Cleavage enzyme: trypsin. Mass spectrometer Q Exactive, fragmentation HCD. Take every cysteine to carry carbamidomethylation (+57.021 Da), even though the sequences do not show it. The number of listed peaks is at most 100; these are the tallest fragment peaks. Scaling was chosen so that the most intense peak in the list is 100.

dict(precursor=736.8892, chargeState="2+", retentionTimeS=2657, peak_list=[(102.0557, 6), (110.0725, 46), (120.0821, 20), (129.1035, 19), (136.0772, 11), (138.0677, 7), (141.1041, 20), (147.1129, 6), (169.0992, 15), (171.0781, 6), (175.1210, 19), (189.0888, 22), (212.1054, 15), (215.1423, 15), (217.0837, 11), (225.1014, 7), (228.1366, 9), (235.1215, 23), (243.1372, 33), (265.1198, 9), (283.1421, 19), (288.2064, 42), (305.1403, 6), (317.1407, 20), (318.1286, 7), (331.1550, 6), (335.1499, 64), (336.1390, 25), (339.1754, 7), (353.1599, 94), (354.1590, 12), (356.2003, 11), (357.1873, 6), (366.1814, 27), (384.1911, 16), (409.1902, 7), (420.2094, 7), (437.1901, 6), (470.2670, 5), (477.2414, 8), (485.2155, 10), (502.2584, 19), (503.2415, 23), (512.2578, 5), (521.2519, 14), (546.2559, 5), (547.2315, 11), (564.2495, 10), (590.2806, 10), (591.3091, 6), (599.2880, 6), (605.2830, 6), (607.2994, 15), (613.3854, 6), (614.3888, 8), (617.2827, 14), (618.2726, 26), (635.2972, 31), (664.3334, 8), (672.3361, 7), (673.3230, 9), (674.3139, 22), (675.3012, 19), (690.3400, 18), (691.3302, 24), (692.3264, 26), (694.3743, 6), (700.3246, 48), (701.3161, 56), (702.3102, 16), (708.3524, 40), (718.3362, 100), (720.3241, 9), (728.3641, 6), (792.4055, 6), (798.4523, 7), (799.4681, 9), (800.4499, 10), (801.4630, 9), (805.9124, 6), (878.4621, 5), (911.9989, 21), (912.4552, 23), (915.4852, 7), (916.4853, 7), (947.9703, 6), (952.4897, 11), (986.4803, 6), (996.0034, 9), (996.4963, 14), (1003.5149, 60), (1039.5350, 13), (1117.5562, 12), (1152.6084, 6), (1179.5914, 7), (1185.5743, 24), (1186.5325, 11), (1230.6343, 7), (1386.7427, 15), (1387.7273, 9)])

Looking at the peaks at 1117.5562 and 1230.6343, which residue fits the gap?
The match is leucine or isoleucine (L/I): gap 113.0781, residue mass 113.0841.

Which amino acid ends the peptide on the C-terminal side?
Arginine, symbol R.

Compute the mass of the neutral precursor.
1471.764 Da, i.e. (m/z − 1.00728) × 2.

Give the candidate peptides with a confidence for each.
LELNPNNSTAMLR [0.99]

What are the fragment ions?
immonium E 102.0557, y1 175.1210, a2 215.1423, b2 243.1372, y2 288.2064, b4 470.2670, y9++ 502.2584, b6-NH3 664.3334, y7 792.4055, y9-NH3 986.4803, y9 1003.5149, y10 1117.5562, b11 1185.5743, y11 1230.6343

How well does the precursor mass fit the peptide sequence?
The expected m/z is 736.8799, making the error +12.6 ppm.

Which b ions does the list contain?
b2, b4 and b11.

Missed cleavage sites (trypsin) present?
No missed sites.

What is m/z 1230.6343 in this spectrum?
m/z 1230.6343: y11, the last 11 residues (LNPNNSTAMLR), charge 1+.